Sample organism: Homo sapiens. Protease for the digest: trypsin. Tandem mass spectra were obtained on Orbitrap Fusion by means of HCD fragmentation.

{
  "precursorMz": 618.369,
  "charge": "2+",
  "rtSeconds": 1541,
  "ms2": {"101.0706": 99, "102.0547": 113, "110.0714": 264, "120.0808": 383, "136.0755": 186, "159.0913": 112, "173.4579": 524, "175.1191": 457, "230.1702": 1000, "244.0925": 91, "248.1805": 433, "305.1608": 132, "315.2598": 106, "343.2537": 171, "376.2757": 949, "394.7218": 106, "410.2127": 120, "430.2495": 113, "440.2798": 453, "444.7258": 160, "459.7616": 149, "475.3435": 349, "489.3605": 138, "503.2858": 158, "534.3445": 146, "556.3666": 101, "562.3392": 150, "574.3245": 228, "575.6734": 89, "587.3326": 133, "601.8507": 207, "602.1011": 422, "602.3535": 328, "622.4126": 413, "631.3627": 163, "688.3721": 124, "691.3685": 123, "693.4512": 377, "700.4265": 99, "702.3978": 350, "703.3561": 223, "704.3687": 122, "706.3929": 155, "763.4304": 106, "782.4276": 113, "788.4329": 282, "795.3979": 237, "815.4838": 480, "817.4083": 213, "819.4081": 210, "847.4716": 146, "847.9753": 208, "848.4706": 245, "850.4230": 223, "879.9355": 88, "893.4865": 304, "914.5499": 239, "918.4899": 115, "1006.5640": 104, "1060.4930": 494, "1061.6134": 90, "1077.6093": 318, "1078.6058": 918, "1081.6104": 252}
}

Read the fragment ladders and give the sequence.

The precursor at m/z 618.369 with charge 2+ has a neutral mass of 1234.723 Da.

Reading the y ions from the C-terminus, with water plus a proton (19.018) as the start:
y1 175.1191: +156.1013 = R
y? 534.3445: +359.2254 = a gap that this step does not resolve
y? 893.4865: +359.1420 = a gap that this step does not resolve
Remaining mass between the last y ion and MH+: 342.24 = L/I with the terminal +229.16

Stepping through the b ions from the N-terminus, beginning from a proton (1.007):
b1 343.2537: +342.2464 = L/I with the terminal +229.16
b? 631.3627: +288.1090 = a gap consistent with C(+57.02) + Q
b? 702.3978: +71.0351 = A
b? 815.4838: +113.0860 = L/I
b? 914.5499: +99.0661 = V
b? 1061.6134: +147.0635 = F
From the final b ion to the full peptide (MH+, water subtracted): 156.11 = R

These steps get as far as (tmt)-L[gap 288.1090]ALVFR, leaving the gaps open. Each L may be isoleucine.

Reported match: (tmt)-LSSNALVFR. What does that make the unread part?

288.1090 = SSN (calculated 288.107)
Its calculated mass is 1234.724 Da, and the precursor gives 1234.723.

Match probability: 0.98
Assignments: 120.0808 imm F, 175.1191 y1, 230.1702 intact tag, 305.1608 y2-NH3, 315.2598 a1, 343.2537 b1, 394.7218 y7-H2O^2+, 534.3445 y4, 631.3627 b4, 702.3978 b5, 788.4329 y7-H2O, 815.4838 b6, 893.4865 y8, 914.5499 b7, 1061.6134 b8
Probable second peptide in the scan: (tmt)-C(cam)LAENAGDVAFVK(tmt)/3 at m/z 618.01, with 376.2757 y1, 475.3435 y2, 503.2858 b2, 574.3245 b3, 622.4126 y3, 693.4512 y4, 817.4083 b5, 1060.4930 b8